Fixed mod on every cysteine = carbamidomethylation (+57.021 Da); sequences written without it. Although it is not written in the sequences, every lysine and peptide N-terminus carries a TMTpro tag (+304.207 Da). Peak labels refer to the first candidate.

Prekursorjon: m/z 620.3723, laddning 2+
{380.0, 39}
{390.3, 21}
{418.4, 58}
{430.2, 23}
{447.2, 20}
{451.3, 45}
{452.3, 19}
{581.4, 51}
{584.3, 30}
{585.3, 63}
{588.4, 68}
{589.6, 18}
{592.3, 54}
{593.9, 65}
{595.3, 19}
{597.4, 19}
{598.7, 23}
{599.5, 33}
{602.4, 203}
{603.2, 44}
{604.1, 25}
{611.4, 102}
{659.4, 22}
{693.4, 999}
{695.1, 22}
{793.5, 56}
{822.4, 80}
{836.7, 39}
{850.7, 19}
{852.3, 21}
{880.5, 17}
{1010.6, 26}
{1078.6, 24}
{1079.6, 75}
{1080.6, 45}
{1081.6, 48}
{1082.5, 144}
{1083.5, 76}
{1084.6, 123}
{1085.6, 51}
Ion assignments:
390.3	a1
418.4	b1
430.2	y4-NH3
581.4	b2
611.4	parent-H2O^2
659.4	y6
793.5	b4
822.4	y7
880.5	b5
Peptide call: LYLVSQGR
Posterior probability: 0.90
Error: -0.6 ppm; Matched intensity: 15%; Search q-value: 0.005; From protein: Focadhesin (FOCAD, Q5VW36); Species: Homo sapiens; Observed mass: 1238.730 Da; Order taken from the database: L3-V4, Q6-R8

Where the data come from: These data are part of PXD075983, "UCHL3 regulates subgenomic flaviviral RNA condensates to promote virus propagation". The sample derives from Homo sapiens. Sample details: strain: HEK293; material: streptavidin pulldown of cell lysate; extract: biotinylated proteins (BASU proximity labelling, streptavidin enrichment); mixed conditions: ZIKV sfRNA-BoxB or control RNA motif, Zika virus or mock infection. Peptides were generated by digestion with trypsin. Instrument: Q Exactive HF (fragmentation by CID). Fragment masses are of low resolution, good to about 0.5 m/z.